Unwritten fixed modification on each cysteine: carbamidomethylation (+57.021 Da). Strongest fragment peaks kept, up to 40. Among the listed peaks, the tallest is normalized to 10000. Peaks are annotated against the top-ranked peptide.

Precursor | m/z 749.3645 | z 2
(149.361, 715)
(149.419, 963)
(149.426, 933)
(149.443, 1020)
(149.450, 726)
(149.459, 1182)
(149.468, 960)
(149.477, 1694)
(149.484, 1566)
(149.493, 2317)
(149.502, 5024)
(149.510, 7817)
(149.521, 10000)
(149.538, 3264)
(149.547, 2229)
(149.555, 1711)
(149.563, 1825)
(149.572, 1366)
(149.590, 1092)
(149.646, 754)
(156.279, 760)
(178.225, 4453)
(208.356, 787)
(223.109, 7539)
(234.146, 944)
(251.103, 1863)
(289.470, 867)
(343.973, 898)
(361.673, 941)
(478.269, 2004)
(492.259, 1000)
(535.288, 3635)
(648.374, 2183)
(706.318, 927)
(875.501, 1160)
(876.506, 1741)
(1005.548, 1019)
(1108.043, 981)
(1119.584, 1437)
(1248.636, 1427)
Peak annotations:
y2 +SK	234.146
y4 +PF	478.269
y5 +G	535.288
y6 +I	648.374
y8 +NI	875.501
b2 +SY	251.103
a2	223.109
Ranking: {"SYENENIIGPFSK": "99%"}
Modified residues: none | Elemental formula: C67H100N16O23 | Calculated mass: 1496.7147 Da | Protein match: Structural maintenance of chromosomes protein 1, putative (PBANKA_0917500, A0A509APU6)

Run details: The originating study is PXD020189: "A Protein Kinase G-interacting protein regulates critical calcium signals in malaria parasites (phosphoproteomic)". The biological material was derived from Plasmodium berghei ANKA. The study examines how the cGMP-dependent protein kinase PKG controls calcium signals in malaria parasites through its partner protein ICM1. Phosphoproteomic analysis in Plasmodium berghei gametocytes maps a densely phosphorylated ICM1 region whose phosphorylation depends on PKG activity. Experimental condition: strain: ANKA. The proteins had been digested by trypsin. Instrument: Orbitrap Fusion Lumos.